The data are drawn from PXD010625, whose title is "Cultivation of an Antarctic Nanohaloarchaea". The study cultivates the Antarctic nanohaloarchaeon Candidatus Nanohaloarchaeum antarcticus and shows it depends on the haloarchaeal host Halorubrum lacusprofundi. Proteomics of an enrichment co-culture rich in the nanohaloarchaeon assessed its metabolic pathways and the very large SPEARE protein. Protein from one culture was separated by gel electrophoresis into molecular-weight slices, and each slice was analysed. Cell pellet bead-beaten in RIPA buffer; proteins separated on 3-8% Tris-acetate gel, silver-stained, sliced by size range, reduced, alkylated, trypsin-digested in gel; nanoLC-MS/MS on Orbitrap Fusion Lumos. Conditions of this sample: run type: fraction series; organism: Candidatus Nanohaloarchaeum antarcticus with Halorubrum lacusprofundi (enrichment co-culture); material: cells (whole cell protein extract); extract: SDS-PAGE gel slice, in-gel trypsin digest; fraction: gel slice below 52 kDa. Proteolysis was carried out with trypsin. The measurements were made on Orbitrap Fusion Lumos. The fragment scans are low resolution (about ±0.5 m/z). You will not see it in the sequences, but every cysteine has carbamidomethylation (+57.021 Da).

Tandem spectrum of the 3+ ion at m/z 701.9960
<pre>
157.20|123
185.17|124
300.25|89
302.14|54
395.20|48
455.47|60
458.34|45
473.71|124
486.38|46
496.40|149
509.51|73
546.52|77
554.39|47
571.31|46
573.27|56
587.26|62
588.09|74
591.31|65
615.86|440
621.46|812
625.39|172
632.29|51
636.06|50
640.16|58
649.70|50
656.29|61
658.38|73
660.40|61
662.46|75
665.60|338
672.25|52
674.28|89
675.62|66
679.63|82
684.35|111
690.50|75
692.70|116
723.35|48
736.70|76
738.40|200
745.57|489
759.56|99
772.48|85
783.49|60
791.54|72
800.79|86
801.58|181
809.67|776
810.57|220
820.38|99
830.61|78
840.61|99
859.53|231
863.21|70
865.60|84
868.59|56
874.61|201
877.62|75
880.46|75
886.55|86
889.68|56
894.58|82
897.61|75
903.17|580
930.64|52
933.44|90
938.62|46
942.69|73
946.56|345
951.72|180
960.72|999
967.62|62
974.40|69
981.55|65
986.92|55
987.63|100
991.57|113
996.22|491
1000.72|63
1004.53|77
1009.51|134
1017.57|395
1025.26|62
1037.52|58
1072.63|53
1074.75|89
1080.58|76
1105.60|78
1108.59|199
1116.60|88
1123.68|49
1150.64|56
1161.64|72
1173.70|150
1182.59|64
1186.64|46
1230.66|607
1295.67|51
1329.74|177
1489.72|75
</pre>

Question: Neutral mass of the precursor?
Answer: Result 2102.966 Da; calc: (m/z − 1.00728) × 3.

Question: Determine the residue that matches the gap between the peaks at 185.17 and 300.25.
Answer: Observed difference: 115.08. Matching residue: aspartate (D). Residue mass: 115.03.

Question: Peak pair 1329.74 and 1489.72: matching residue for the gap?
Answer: Observed difference: 159.98. Matching residue: cysteine (C) with carbamidomethylation. Residue mass: 160.03.

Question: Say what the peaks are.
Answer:
y3+	395.20
y4+	496.40
y5+	625.39
y6+	738.40
y8+	946.56
y9+	1017.57
y10+	1116.60
y11+	1173.70
y12+	1230.66
y12++	615.86
y13+	1329.74
y13++	665.60
y14+	1489.72
y14++	745.57
y16++	874.61
y17++	903.17
y18++	960.72
y19++	996.22
b2+	185.17
b3+	300.25
b5+	486.38
b13+	1295.67
y7-H2O+	791.54
y16-H2O++	865.60
y18-H2O++	951.72
a5+	458.34
a2+ or y1-H2O+	157.20
y7+ or y15++	809.67

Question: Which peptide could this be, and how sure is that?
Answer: LADGEECVGGVAHAIETGYR
Assignment confidence: 99%